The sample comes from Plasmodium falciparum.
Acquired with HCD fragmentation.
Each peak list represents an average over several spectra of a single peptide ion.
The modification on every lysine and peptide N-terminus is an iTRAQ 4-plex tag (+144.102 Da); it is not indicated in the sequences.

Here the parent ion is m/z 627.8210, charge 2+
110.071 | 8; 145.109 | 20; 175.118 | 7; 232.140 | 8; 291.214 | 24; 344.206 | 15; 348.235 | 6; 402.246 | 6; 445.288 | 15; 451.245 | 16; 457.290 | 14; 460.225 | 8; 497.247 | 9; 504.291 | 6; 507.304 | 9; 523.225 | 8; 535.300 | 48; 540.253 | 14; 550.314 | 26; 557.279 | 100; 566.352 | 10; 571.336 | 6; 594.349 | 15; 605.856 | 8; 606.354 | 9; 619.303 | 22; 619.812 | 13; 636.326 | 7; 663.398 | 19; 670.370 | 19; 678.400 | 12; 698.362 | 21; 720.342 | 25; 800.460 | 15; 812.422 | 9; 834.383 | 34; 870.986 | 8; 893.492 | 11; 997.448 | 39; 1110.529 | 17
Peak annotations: 175.12 is y1 +R; 460.23 is y4 +GNN; 557.28 is y5 +P; 720.34 is y6 +Y; 834.38 is y7 +N; 997.45 is y8 +Y; 535.30 is b3 +LYN; 698.36 is b4 +Y; 540.25 is y5-NH3; 507.30 is a3; 670.37 is a4; 619.30 is prec-NH3(2+); 145.11 is tag ion; 619.81 is prec-NH3(2+)+i
Shortlist:
1) LYNYPGNNR (0.99)
PTMs: only the fixed ones
Chemical formula: C53[13C]3H83N16[15N]O16
Order taken from the database: G6-N8